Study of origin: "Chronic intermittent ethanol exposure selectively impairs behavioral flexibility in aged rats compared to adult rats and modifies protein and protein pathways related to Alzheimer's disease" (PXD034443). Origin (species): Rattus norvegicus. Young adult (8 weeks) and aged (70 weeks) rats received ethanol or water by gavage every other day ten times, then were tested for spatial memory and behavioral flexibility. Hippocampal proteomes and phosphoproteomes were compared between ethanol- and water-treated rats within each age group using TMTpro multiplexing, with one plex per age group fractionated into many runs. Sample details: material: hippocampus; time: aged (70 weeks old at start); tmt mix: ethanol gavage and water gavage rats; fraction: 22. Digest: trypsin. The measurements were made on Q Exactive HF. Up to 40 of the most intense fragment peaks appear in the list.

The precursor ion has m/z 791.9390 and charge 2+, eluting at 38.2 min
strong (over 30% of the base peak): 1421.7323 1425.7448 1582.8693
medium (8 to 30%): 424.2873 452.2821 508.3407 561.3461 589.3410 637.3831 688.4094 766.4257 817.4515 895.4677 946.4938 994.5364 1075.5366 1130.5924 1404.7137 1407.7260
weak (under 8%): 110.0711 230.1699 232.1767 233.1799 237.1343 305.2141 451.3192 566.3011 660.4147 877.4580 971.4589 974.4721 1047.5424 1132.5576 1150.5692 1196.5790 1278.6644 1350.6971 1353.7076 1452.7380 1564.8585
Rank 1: (tmtpro)-FHVEEEGK(tmtpro), probability 0.99
Modifications: a TMTpro tag on the N-terminus and a TMTpro tag on K8 | Precursor error: -0.9 ppm | Stretches of unproven order: none
Peak annotations: 110.0711 -> immonium H, 305.2141 -> tag ion, 424.2873 -> a1, 451.3192 -> y1, 452.2821 -> b1, 508.3407 -> y2, 561.3461 -> a2, 566.3011 -> y7 2+, 589.3410 -> b2, 637.3831 -> y3, 660.4147 -> a3, 688.4094 -> b3, 766.4257 -> y4, 817.4515 -> b4, 877.4580 -> y5-H2O, 895.4677 -> y5, 946.4938 -> b5, 994.5364 -> y6, 1047.5424 -> a6, 1075.5366 -> b6, 1132.5576 -> b7, 1582.8693 -> parent